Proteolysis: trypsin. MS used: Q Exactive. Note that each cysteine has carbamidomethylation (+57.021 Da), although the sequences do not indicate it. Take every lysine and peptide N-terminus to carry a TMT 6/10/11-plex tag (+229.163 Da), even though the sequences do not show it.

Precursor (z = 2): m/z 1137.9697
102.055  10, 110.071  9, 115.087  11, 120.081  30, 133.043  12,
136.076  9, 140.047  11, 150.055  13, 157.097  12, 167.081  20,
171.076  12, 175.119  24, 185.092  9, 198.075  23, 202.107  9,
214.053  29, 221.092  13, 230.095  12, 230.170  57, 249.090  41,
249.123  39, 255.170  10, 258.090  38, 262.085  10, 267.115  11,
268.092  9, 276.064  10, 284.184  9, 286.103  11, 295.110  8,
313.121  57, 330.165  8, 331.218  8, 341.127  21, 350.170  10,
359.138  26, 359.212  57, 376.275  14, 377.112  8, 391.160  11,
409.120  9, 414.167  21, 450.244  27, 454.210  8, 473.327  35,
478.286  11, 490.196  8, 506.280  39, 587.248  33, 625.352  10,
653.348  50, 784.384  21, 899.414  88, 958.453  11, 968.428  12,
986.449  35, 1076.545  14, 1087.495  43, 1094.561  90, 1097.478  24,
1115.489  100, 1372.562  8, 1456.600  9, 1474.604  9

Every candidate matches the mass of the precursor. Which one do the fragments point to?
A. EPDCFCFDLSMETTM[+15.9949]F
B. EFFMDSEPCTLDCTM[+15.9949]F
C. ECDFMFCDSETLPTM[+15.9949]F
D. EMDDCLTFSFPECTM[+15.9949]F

Candidate B. Matched b and y ion counts: 3 for A, 10 for B, 3 for C and 3 for D.

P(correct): 0.99
Ion assignments:
y2	313.121
y3	414.167
b1	359.212
b2	506.280
b3	653.348
b4	784.384
b5	899.414
b6	986.449
b7	1115.489
b9	1372.562
y2-64	249.123
y2-18	295.110
y3-64	350.170
b6-18	968.428
b7-18	1097.478
a1	331.218
a2	478.286
a3	625.352
a6	958.453
a7	1087.495
int. TLD	330.165
int. PCT-18	341.127
int. PCT	359.138
int. DCT	377.112
int. CTM[+15.9949]	409.120
int. CTLD	490.196
int. PCTLD	587.248
E immonium	102.055
F immonium	120.081
C(cam) immonium	133.043
cleaved tag	230.170